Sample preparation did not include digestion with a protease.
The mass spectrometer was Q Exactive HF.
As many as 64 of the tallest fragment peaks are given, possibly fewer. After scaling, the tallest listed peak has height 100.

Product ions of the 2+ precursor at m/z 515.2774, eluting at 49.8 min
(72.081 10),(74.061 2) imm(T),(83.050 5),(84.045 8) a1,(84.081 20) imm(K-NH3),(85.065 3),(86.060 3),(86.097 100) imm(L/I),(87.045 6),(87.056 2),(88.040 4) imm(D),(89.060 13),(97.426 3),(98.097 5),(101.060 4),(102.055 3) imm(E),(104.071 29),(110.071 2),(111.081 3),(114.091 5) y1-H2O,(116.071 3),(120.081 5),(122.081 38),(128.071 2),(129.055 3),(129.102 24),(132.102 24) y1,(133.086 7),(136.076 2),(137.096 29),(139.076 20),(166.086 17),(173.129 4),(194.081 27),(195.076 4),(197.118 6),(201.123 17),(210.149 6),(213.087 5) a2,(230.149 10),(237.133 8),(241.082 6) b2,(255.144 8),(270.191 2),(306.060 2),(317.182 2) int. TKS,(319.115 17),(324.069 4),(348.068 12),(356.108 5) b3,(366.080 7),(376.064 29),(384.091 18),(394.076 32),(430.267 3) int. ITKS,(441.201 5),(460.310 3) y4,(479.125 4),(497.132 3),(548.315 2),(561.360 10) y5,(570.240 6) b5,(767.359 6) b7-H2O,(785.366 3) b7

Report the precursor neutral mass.
Result 1028.540 Da; calc: (m/z − 1.00728) × 2.

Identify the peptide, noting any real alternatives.
(pyro)-QEDITKSLL (0.99)

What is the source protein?
Inositol monophosphatase 1 (IMPA1, P29218), residues 151 to 159.

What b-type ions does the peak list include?
b2, b3, b5 and b7.

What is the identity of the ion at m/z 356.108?
The ion at m/z 356.108 is b3, corresponding to the first 3 residues (QED), charge 1+.

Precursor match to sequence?
The m/z should be 515.2768 in theory, so the error is +1.2 ppm.